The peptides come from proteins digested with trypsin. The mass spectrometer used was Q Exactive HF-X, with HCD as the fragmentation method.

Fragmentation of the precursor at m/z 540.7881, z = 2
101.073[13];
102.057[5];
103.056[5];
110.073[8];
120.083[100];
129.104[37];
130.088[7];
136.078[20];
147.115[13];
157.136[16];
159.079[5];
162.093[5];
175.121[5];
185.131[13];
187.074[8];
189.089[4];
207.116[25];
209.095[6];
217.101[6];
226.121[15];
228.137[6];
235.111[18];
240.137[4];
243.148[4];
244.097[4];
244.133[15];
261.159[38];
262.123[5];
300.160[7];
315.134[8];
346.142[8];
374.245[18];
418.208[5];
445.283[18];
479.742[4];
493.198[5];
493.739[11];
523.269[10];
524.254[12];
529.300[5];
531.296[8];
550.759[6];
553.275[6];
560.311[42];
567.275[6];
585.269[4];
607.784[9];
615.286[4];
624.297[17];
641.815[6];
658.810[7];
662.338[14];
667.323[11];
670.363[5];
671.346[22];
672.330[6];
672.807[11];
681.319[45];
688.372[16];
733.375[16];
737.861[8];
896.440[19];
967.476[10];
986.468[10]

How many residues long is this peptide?
Residues: 9.

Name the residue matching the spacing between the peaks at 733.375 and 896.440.
Gap: 163.065 | Match: tyrosine (Y) | Residue mass: 163.063

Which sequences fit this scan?
IAYAMLQDR
Assignment confidence: near certain

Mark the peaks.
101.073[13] immonium Q;
102.057[5] ?;
103.056[5] ?;
110.073[8] ?;
120.083[100] ?;
129.104[37] ?;
130.088[7] ?;
136.078[20] immonium Y;
147.115[13] ?;
157.136[16] a2;
159.079[5] ?;
162.093[5] ?;
175.121[5] y1;
185.131[13] b2;
187.074[8] ?;
189.089[4] ?;
207.116[25] ?;
209.095[6] ?;
217.101[6] ?;
226.121[15] ?;
228.137[6] ?;
235.111[18] ?;
240.137[4] ?;
243.148[4] ?;
244.097[4] ?;
244.133[15] ?;
261.159[38] ?;
262.123[5] ?;
300.160[7] ?;
315.134[8] ?;
346.142[8] ?;
374.245[18] ?;
418.208[5] y3;
445.283[18] ?;
479.742[4] ?;
493.198[5] ?;
493.739[11] ?;
523.269[10] ?;
524.254[12] ?;
529.300[5] ?;
531.296[8] y4;
550.759[6] ?;
553.275[6] ?;
560.311[42] ?;
567.275[6] ?;
585.269[4] ?;
607.784[9] ?;
615.286[4] ?;
624.297[17] ?;
641.815[6] ?;
658.810[7] ?;
662.338[14] y5;
667.323[11] ?;
670.363[5] ?;
671.346[22] ?;
672.330[6] ?;
672.807[11] ?;
681.319[45] ?;
688.372[16] ?;
733.375[16] y6;
737.861[8] ?;
896.440[19] y7;
967.476[10] y8;
986.468[10] ?
Likely interfering peptide: FSEEKVEHFNNLQDALNK, 4+, precursor 541.28. Ions: y1 147.115, b2 235.111, y2 261.159, y3 374.245, y4 445.283, b4 493.198, y5 560.311, y6 688.372, b8 986.468